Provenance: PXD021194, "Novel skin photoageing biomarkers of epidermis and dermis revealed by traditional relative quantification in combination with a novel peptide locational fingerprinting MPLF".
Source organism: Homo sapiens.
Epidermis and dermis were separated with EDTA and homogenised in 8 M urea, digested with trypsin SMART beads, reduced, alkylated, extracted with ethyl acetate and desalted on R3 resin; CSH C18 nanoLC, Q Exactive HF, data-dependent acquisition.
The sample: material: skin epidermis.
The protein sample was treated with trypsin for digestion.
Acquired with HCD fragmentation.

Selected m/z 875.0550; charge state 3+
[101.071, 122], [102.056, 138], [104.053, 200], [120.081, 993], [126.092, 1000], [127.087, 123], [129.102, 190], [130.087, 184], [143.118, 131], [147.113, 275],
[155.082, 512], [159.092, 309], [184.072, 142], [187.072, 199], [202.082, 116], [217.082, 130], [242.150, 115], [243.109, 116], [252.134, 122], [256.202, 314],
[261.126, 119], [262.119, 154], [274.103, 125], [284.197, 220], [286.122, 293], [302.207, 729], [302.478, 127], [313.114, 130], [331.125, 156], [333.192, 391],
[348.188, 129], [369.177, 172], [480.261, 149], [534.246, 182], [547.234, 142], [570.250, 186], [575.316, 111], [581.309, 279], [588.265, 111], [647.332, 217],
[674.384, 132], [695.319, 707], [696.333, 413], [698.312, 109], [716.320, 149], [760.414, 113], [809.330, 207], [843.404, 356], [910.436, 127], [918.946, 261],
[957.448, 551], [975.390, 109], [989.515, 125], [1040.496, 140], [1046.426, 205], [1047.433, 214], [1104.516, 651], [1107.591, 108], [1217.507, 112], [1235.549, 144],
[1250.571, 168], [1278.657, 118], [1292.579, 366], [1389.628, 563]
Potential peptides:
1. GSGESGIQNSETSPGMFNFDTFWK (99%)
Monoisotopic mass: 2622.1333 Da
Mass error: +3.8 ppm
Cleavages seen: 15 of 23
Protein match: Dermokine (DMKN, Q6E0U4)
Protein's organism: Homo sapiens
Precursor neutral mass: 2622.143 Da
Stretches of unproven order: G1-G3, S5-I7, N9-S13
Marked peaks: 101.07 immonium Q; 102.06 immonium E; 104.05 immonium M; 120.08 immonium F; 127.09 internal PG-CO; 129.10 y1-H2O; 130.09 y1-NH3; 147.11 y1; 155.08 internal PG; 159.09 immonium W; 184.07 b3-H2O; 187.07 internal GE; 202.08 b3; 217.08 internal ES; 242.15 internal IQ; 243.11 internal QN; 262.12 internal FN; 274.10 internal SGE; 286.12 internal PGM; 313.11 b4-H2O; 331.13 b4; 333.19 y2; 480.26 y3; 547.23 internal PGMFN; 570.25 b7-H2O; 581.31 y4; 588.27 b7; 695.32 y11++; 696.33 y5; 698.31 b8-H2O; 716.32 b8; 843.40 y6; 957.45 y7; 1104.52 y8; 1235.55 y9; 1292.58 y10; 1389.63 y11